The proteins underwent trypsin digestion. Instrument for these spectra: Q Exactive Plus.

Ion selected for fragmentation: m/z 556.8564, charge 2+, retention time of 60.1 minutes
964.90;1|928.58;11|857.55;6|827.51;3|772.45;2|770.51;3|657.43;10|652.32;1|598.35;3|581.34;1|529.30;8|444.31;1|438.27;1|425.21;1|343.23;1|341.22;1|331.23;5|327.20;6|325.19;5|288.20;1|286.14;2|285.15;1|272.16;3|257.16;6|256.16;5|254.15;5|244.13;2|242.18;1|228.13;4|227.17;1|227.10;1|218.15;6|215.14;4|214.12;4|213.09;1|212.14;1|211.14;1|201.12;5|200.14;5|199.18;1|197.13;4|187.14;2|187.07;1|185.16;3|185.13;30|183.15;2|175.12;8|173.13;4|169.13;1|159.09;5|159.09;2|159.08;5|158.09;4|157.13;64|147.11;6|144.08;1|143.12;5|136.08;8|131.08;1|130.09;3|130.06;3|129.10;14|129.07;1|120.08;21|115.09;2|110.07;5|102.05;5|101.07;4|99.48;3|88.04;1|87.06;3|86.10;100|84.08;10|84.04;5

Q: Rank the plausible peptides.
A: AIASIVNILAK, 0.99

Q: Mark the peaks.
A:
  84.08 imm K-NH3
  86.10 imm L/I
  87.06 imm N
  129.10 y(1)-H2O
  130.09 y(1)-NH3
  131.08 internal AS-CO
  147.11 y(1)
  157.13 a(2)
  159.08 internal AS
  185.13 b(2)
  199.18 internal IL-CO
  200.14 y(2)-H2O
  201.12 y(2)-NH3
  214.12 internal VN
  218.15 y(2)
  227.17 internal IL
  228.13 internal NI
  254.15 internal IAS-H2O
  256.16 b(3)
  272.16 internal IAS
  325.19 b(4)-H2O
  327.20 internal IVN
  331.23 y(3)
  341.22 internal NIL
  438.27 b(5)-H2O
  444.31 y(4)
  657.43 y(6)
  770.51 y(7)
  857.55 y(8)
  928.58 y(9)

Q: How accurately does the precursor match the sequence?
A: Since the calculated m/z is 556.8555, the error works out to +1.6 ppm.